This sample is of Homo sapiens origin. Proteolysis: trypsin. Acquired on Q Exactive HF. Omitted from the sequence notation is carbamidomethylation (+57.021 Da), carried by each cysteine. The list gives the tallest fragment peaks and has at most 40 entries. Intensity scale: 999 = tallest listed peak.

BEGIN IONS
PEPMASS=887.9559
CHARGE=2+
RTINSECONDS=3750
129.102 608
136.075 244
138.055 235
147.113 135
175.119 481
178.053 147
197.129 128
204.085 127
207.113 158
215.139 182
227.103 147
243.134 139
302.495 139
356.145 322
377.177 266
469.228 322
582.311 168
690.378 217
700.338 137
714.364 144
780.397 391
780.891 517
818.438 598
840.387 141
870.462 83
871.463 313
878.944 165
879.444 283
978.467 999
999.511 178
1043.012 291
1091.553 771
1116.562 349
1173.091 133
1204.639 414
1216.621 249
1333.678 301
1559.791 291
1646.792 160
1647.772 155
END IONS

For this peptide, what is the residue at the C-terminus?
Arginine, symbol R.

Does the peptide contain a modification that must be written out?
The answer is yes: deamidation on Q4.

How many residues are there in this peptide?
The peptide is 16 residues long.

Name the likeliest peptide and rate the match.
* KSPQ(deam)ELLCGASLISDR (confidence 95%)

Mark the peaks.
175.119 -> y1; 215.139 -> internal EL-CO; 227.103 -> internal PQ(deam); 243.134 -> internal EL; 356.145 -> internal PQ(deam)E; 377.177 -> y3; 469.228 -> internal PQ(deam)EL; 582.311 -> internal PQ(deam)ELL; 690.378 -> y6; 780.397 -> y14^2; 780.891 -> y14^2 13C; 818.438 -> y8; 878.944 -> parent-H2O^2; 879.444 -> parent-NH3^2; 978.467 -> y9; 1091.553 -> y10; 1204.639 -> y11; 1333.678 -> y12; 1646.792 -> y15

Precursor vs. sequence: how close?
Error in ppm: +2.3 (calculated m/z 887.9538).

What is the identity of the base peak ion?
That peak, m/z 978.467, is y9: the last 9 residues (CGASLISDR), charge 1+.